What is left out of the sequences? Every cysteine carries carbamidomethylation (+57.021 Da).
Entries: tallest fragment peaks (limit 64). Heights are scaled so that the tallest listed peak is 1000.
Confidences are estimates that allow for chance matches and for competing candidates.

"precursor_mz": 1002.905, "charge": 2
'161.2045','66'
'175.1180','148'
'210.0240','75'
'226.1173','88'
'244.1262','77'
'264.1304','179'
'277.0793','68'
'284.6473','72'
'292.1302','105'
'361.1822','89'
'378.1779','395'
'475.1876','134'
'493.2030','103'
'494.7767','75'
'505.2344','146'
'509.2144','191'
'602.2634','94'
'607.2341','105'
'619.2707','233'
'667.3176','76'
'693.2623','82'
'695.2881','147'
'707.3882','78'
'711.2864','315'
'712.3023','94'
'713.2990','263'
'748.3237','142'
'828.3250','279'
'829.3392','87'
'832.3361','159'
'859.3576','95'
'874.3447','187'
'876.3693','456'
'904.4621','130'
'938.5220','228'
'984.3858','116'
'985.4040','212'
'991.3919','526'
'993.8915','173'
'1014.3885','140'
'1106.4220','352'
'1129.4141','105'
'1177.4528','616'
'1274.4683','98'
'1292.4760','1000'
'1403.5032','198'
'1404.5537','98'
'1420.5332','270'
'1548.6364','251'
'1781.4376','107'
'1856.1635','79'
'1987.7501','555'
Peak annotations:
175.1180: y1 +R
361.1822: y3 +GE
505.2344: y5 +GS
619.2707: y6 +N
748.3237: y7 +E
876.3693: y8 +Q
991.3919: y9 +D
1106.4220: y10 +D
1177.4528: y11 +A
1292.4760: y12 +D
1420.5332: y13 +Q
1548.6364: y14 +K
832.3361: y15²⁺ +D
713.2990: b6
828.3250: b7 +D
1014.3885: b9 +AD
1129.4141: b10 +D
859.3576: y8-NH3
1274.4683: y12-H2O
1403.5032: y13-NH3
695.2881: b6-H2O
993.8915: p-H2O²⁺
244.1262: internal-DK
Plausible peptides:
#1 [Gln->pyro-Glu]-QTEDKQDADDQENGSGER | 99%
Modified residues: cyclisation to pyroglutamate on the N-terminus
Monoisotopic mass: 2003.7940 Da
Share of listed intensity explained: 59%
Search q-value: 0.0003
Protein: Guanine nucleotide-binding protein-like 3 (Gnl3, Q8CI11)
Residues: 471-488

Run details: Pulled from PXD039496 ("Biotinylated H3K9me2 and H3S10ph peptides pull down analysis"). The sample originates from Mus musculus. Recorded for this sample: strain: EGFP-SSC cell line; material: spermatogonial stem cell lysate; treatment: H3K9me2 peptide bait; time: 48 h differentiation co-culture; extract: biotin-streptavidin peptide pull-down, on-bead digest. Digest: trypsin. Analysis was carried out on Orbitrap Fusion Lumos. Fragment peaks have been charge-reduced to 1+ wherever their charge could be determined.